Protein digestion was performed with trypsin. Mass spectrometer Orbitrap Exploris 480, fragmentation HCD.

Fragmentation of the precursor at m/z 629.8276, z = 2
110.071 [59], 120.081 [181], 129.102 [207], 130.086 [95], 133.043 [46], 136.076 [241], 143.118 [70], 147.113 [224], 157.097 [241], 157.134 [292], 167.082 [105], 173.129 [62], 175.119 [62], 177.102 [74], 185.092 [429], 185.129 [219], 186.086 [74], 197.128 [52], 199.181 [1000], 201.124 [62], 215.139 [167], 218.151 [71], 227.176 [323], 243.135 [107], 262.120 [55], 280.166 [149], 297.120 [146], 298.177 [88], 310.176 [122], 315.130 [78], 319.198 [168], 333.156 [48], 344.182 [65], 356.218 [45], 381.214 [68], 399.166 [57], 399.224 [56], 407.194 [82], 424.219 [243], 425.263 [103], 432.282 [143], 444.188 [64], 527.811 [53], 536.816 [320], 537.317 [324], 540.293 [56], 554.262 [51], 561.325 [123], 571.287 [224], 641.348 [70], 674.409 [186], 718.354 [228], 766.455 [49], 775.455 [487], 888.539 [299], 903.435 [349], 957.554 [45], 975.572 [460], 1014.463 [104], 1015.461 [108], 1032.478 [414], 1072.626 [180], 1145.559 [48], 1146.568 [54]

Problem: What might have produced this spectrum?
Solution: LLEGQFFNYK
Confidence in the match: 99%

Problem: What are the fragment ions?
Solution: 120.081 (F immonium), 129.102 (y1-H2O), 130.086 (y1-NH3), 136.076 (Y immonium), 147.113 (y1), 199.181 (a2), 227.176 (b2), 297.120 (int(EGQ-H2O)), 310.176 (y2), 315.130 (int(EGQ)), 333.156 (int(GQF)), 356.218 (b3), 407.194 (y3-NH3), 424.219 (y3), 554.262 (y4-NH3), 571.287 (y4), 718.354 (y5), 903.435 (y7), 1014.463 (y8-H2O), 1015.461 (y8-NH3), 1032.478 (y8), 1145.559 (y9), 1146.568 (y9 iso1)
Apparently also in the isolation window: IAPSITLEITAK/2 at m/z 628.88, with 185.129 (b2), 218.151 (y2), 319.198 (y3), 432.282 (y4), 561.325 (y5), 674.409 (y6), 775.455 (y7), 888.539 (y8), 975.572 (y9), 1072.626 (y10)